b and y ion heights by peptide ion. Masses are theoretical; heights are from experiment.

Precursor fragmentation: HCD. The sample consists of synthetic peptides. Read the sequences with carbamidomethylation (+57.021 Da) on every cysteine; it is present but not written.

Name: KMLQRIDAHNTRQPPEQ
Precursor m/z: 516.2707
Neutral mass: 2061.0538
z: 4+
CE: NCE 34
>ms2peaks
(969.475,20) <y8>
(956.535,20) <b8>
(885.497,100) <b7>
(855.432,30) <y7>
(796.926,180) <b13(2+)>
(781.395,60) <y13(2+)>
(754.384,30) <y6>
(732.896,170) <b12(2+)>
(645.327,60) <y16(3+)>
(639.336,490) <b16(3+)>
(604.322,50) <b10(2+)>
(596.321,110) <b15(3+)>
(563.970,370) <b14(3+)>
(547.300,140) <b9(2+)>
(531.619,1000) <b13(3+)>
(521.266,80) <y13(3+)>
(488.933,260) <b12(3+)>
(470.225,90) <y4>
(443.252,90) <b7(2+)>
(373.172,70) <y3>
(365.203,20) <b9(3+)>
(276.119,10) <y2>
(147.076,630) <y1>

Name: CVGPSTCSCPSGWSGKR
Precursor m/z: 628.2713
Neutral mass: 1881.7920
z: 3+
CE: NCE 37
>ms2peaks
(1469.626,40) <y13>
(1281.546,120) <y11>
(1121.516,250) <y10>
(1034.484,230) <y9>
(874.453,1000) <y8>
(812.354,160) <y15(2+)>
(783.843,80) <y14(2+)>
(777.400,200) <y7>
(691.801,40) <y12(2+)>
(690.368,270) <y6>
(641.277,50) <y11(2+)>
(633.347,50) <y5>
(501.213,60) <b5>
(447.267,150) <y4>
(437.730,70) <y8(2+)>
(360.235,50) <y3>
(317.128,70) <b3>
(260.106,190) <b2>
(175.119,490) <y1>

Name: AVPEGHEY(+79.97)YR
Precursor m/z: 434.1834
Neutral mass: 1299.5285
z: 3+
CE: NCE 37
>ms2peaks
(1033.377,110) <y7>
(904.335,430) <y6>
(847.313,160) <y5>
(710.255,1000) <y4>
(581.212,630) <y3>
(565.719,110) <y8(2+)>
(517.192,110) <y7(2+)>
(452.671,340) <y6(2+)>
(424.160,630) <y5(2+)>
(338.182,250) <y2>
(175.119,470) <y1>
(171.113,240) <b2>

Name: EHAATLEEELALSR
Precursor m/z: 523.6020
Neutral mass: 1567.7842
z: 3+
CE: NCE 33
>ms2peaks
(1123.527,10) <b10>
(1010.443,220) <b9>
(946.484,40) <y8>
(881.400,190) <b8>
(817.441,200) <y7>
(752.357,250) <b7>
(688.399,250) <y6>
(623.315,250) <b6>
(559.356,520) <y5>
(510.231,180) <b5>
(505.725,30) <b9(2+)>
(446.272,1000) <y4>
(441.204,30) <b8(2+)>
(409.183,90) <b4>
(376.682,20) <b7(2+)>
(375.235,480) <y3>
(338.146,100) <b3>
(312.161,10) <b6(2+)>
(280.182,30) <y5(2+)>
(267.109,90) <b2>
(262.151,240) <y2>
(223.640,20) <y4(2+)>
(175.119,120) <y1>